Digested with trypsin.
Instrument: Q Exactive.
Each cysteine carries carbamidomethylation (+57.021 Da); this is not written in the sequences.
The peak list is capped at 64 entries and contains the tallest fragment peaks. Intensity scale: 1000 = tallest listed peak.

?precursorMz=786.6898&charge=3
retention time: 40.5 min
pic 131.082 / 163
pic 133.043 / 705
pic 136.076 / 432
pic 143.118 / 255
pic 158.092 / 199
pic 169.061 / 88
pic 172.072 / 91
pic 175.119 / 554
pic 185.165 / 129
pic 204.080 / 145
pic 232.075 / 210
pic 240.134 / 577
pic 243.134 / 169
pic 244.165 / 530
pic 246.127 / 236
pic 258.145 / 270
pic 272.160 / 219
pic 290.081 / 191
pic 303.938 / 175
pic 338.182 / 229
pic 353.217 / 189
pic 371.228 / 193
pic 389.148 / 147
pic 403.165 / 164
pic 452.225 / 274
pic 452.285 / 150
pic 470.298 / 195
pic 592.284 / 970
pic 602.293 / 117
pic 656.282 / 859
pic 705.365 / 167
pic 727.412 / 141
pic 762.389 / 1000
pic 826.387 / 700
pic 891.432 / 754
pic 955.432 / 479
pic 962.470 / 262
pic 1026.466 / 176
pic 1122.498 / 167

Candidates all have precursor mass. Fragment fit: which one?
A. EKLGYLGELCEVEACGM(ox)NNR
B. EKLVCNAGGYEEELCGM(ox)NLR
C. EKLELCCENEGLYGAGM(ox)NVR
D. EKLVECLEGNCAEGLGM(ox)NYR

D: EKLVECLEGNCAEGLGM(ox)NYR. A count of matched b and y ions gives 3 for A, 4 for B, 4 for C and 10 for D.

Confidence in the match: secure
Assigned peaks: 175.119 (y1 +R), 338.182 (y2 +Y), 452.225 (y3 +N), 656.282 (y5 +GM(ox)), 826.387 (y7 +GL), 955.432 (y8 +E), 1026.466 (y9 +A), 258.145 (b2 +EK), 371.228 (b3 +L), 470.298 (b4 +V), 158.092 (y1-NH3), 592.284 (y5-CH4SO), 705.365 (y6-CH4SO), 762.389 (y7-CH4SO), 891.432 (y8-CH4SO), 962.470 (y9-CH4SO), 1122.498 (y10-CH4SO), 240.134 (b2-H2O), 353.217 (b3-H2O), 452.285 (b4-H2O), 172.072 (int(GN)), 204.080 (int(CA-CO)), 232.075 (int(CA)), 243.134 (int(LE)), 290.081 (int(EC)), 389.148 (int(VEC)), 403.165 (int(ECL)), 133.043 (immonium C(cam)), 136.076 (immonium Y)